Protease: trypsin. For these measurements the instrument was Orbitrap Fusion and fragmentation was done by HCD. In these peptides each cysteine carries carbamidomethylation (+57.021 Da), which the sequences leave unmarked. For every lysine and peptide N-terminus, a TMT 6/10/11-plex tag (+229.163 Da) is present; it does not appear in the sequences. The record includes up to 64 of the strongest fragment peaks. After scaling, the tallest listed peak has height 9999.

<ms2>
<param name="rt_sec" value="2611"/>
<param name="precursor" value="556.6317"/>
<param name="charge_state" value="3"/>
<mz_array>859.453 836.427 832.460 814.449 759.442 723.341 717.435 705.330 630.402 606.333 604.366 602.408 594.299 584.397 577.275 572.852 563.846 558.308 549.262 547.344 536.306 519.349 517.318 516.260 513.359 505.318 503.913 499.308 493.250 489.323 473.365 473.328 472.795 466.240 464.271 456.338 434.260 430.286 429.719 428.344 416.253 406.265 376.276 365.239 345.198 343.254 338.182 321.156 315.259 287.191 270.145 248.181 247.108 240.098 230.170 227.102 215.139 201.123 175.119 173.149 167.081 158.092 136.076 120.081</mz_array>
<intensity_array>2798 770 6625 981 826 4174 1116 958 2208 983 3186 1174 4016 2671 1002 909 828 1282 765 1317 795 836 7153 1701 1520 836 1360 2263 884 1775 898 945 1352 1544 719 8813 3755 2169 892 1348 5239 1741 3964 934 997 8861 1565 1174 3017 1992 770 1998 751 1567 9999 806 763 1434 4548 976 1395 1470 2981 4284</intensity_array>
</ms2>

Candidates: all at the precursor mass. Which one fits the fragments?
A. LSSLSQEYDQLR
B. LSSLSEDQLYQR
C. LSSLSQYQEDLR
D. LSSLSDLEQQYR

The answer is D, LSSLSDLEQQYR.

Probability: 99%
Ion assignments:
136.076 immonium Y
158.092 y1-NH3
175.119 y1
201.123 SL internal
230.170 whole tag
315.259 a1
321.156 y2-NH3
338.182 y2
343.254 b1
430.286 b2
466.240 y3
489.323 a3
499.308 b3-H2O
517.318 b3
577.275 y4-NH3
594.299 y4
602.408 a4
630.402 b4
705.330 y5-H2O
717.435 b5
723.341 y5
814.449 b6-H2O
832.460 b6
836.427 y6